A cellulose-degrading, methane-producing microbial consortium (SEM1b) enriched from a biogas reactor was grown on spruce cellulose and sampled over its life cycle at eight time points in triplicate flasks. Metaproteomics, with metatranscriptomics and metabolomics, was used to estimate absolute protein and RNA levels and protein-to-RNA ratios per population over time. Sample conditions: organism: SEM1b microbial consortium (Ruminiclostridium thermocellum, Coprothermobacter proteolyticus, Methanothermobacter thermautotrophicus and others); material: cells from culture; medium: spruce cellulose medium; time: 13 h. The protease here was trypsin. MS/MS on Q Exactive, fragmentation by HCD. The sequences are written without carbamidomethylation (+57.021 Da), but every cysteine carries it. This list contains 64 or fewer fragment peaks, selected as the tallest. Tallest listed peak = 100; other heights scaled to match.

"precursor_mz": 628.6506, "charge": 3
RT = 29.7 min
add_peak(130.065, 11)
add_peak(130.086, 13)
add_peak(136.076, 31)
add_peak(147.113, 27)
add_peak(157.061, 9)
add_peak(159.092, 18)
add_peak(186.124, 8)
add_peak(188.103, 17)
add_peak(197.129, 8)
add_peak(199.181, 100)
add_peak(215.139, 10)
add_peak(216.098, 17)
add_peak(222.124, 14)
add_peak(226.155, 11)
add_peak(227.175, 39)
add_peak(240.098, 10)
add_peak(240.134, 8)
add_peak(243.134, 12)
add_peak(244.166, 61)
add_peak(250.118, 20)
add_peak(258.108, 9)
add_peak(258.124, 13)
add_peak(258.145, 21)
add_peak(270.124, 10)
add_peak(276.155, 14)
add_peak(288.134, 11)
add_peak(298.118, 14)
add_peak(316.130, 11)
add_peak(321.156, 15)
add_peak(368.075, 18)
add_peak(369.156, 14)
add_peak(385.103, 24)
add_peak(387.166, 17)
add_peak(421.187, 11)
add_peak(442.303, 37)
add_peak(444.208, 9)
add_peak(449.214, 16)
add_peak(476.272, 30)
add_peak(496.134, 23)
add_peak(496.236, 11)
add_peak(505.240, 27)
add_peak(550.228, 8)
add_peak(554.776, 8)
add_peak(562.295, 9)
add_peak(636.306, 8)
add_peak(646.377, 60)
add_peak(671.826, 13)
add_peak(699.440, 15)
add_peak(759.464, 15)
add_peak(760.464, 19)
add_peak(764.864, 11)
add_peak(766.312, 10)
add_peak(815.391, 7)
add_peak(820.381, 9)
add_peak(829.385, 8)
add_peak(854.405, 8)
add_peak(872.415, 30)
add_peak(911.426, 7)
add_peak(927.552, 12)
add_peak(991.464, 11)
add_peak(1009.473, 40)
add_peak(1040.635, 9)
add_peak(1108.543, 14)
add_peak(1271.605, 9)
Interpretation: LLEWAYVHGSYYGTPK, probability 0.99
Molecular formula: C91H126N20O24
Precursor error: +2.4 ppm
Explained intensity: 56%
Cleavages seen: 10 of 15
Source protein: Guanylate kinase (gmk, B5Y9P6)
Precursor neutral mass: 1882.930 Da
Order not fixed by the main ion series: S10-T14
Peak labels:
add_peak(130.065, 11) = none
add_peak(130.086, 13) = y1-NH3
add_peak(136.076, 31) = imm(Y)
add_peak(147.113, 27) = y1
add_peak(157.061, 9) = none
add_peak(159.092, 18) = imm(W)
add_peak(186.124, 8) = none
add_peak(188.103, 17) = none
add_peak(197.129, 8) = none
add_peak(199.181, 100) = a2
add_peak(215.139, 10) = internal LE-CO
add_peak(216.098, 17) = none
add_peak(222.124, 14) = none
add_peak(226.155, 11) = y2-H2O
add_peak(227.175, 39) = b2
add_peak(240.098, 10) = none
add_peak(240.134, 8) = none
add_peak(243.134, 12) = internal LE
add_peak(244.166, 61) = y2
add_peak(250.118, 20) = none
add_peak(258.108, 9) = none
add_peak(258.124, 13) = internal WA
add_peak(258.145, 21) = none
add_peak(270.124, 10) = none
add_peak(276.155, 14) = none
add_peak(288.134, 11) = internal EW-CO
add_peak(298.118, 14) = internal EW-H2O
add_peak(316.130, 11) = internal EW
add_peak(321.156, 15) = none
add_peak(368.075, 18) = none
add_peak(369.156, 14) = internal EWA-H2O
add_peak(385.103, 24) = none
add_peak(387.166, 17) = internal EWA
add_peak(421.187, 11) = internal WAY
add_peak(442.303, 37) = none
add_peak(444.208, 9) = none
add_peak(449.214, 16) = none
add_peak(476.272, 30) = none
add_peak(496.134, 23) = none
add_peak(496.236, 11) = y9-H2O 2+
add_peak(505.240, 27) = y9 2+
add_peak(550.228, 8) = internal EWAY
add_peak(554.776, 8) = y10 2+
add_peak(562.295, 9) = none
add_peak(636.306, 8) = y11 2+
add_peak(646.377, 60) = none
add_peak(671.826, 13) = y12 2+
add_peak(699.440, 15) = none
add_peak(759.464, 15) = none
add_peak(760.464, 19) = none
add_peak(764.864, 11) = y13 2+
add_peak(766.312, 10) = none
add_peak(815.391, 7) = y7
add_peak(820.381, 9) = y14-H2O 2+
add_peak(829.385, 8) = y14 2+
add_peak(854.405, 8) = y8-H2O
add_peak(872.415, 30) = y8
add_peak(911.426, 7) = none
add_peak(927.552, 12) = none
add_peak(991.464, 11) = y9-H2O
add_peak(1009.473, 40) = y9
add_peak(1040.635, 9) = none
add_peak(1108.543, 14) = y10
add_peak(1271.605, 9) = y11